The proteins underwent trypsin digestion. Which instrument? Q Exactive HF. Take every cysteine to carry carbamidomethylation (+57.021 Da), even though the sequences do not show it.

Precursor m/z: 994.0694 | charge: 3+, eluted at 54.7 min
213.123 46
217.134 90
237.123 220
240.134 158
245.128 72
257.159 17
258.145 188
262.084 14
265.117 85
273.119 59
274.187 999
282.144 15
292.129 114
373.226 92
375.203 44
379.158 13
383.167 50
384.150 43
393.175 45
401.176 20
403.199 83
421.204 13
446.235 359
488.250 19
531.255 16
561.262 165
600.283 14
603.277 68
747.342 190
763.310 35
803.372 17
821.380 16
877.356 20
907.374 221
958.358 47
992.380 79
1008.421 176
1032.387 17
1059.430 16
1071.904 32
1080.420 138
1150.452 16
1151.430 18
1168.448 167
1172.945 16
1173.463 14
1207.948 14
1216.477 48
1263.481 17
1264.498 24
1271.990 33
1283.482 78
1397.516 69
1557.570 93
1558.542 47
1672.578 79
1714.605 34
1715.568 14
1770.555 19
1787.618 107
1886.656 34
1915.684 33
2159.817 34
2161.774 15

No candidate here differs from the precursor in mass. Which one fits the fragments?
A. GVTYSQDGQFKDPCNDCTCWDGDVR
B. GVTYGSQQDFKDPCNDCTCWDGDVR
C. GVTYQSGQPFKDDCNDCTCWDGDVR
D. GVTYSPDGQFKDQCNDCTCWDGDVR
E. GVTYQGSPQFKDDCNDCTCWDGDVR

The answer is C.

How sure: 99%
What each peak is:
- 274.19: y2
- 446.24: y4
- 561.26: y5
- 747.34: y6
- 907.37: y7
- 1008.42: y8
- 1168.45: y9
- 1283.48: y10
- 1397.52: y11
- 1557.57: y12
- 1672.58: y13
- 1787.62: y14
- 1915.68: y15
- 958.36: y15^2+
- 2159.82: y17
- 1080.42: y17^2+
- 1172.95: y19^2+
- 1216.48: y20^2+
- 258.15: b3
- 421.20: b4
- 821.38: b8
- 257.16: y2-NH3
- 1150.45: y9-H2O
- 1151.43: y9-NH3
- 1770.56: y14-NH3
- 1071.90: y17-NH3^2+
- 1207.95: y20-NH3^2+
- 1271.99: y21-NH3^2+
- 240.13: b3-H2O
- 403.20: b4-H2O
- 531.26: b5-H2O
- 803.37: b8-H2O
- 217.13: internal PF-CO
- 237.12: internal TY-CO
- 245.13: internal PF
- 262.08: internal CT
- 265.12: internal TY
- 273.12: internal QSG
- 292.13: internal YQ
- 373.23: internal PFK
- 379.16: internal YQS
- 393.18: internal TYQ
- 401.18: internal QSGQ
- 488.25: internal PFKD
- 603.28: internal PFKDD
- 763.31: internal PFKDDC